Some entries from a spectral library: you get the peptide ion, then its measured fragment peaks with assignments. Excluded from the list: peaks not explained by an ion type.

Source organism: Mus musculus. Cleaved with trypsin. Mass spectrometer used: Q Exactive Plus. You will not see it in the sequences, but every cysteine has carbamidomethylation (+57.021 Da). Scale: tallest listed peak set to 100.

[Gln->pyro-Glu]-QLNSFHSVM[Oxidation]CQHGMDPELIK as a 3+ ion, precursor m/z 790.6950
197.1292 6 <a_2>
225.1241 11 <b_2>
227.1040 17 <int PE>
260.1966 38 <y_2>
339.1684 18 <b_3>
340.1866 33 <int PEL>
373.2818 20 <y_3>
408.1870 27 <b_4-H2O>
426.2024 17 <b_4>
441.1577 7 <int HGMD>
453.2715 10 <int PELI>
522.2295 13 <b_9++>
599.3758 100 <y_5>
710.3243 29 <b_6>
769.3700 11 <a_7>
797.3699 17 <b_7>
877.8552 10 <b_15-NH3++>
878.4321 7 <b_8-H2O>
886.3519 48 <b_15++>
896.4321 13 <b_8>
902.4621 41 <y_8>
999.3993 19 <b_17++>
1039.5372 7 <y_9>
1040.5353 7 <y_9 iso1>
1043.4803 11 <b_9>
Assignment confidence: 0.99

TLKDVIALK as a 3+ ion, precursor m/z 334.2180
72.0813 13 <immonium V>
74.0605 8 <y_1++>
84.0811 34 <immonium K-NH3>
86.0967 100 <immonium L/I>
129.1021 35 <y_1-H2O>
130.0860 21 <y_1-NH3>
147.1124 41 <y_1>
187.1438 14 <a_2>
197.1281 4 <b_2-H2O>
215.1394 4 <b_2>
242.1866 3 <y_2-H2O>
260.1964 13 <y_2>
331.2335 19 <y_3>
343.1958 5 <int KDV>
444.3174 4 <y_4>
458.2601 9 <b_4>
557.3297 10 <b_5>
Assignment confidence: 0.99

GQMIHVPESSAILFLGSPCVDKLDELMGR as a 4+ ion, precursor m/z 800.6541
476.2671 34 <y_4>
569.2716 41 <b_11++>
605.3074 68 <y_5>
666.3368 93 <b_6>
716.8490 95 <y_12++>
720.3327 46 <y_6>
760.3616 22 <y_13++>
779.8746 18 <y_14-H2O++>
788.8749 85 <y_14++>
789.3772 95 <y_14++ iso1>
833.4189 22 <y_7>
845.4156 83 <y_15++>
961.5064 47 <y_8>
975.4924 37 <y_17++>
1076.5360 73 <y_9>
1119.5302 22 <b_11-H2O>
1137.5294 100 <b_11>
1175.6143 39 <y_10>
1250.6162 86 <b_12>
1335.6383 19 <y_11>
1432.6912 55 <y_12>
Assignment confidence: 0.99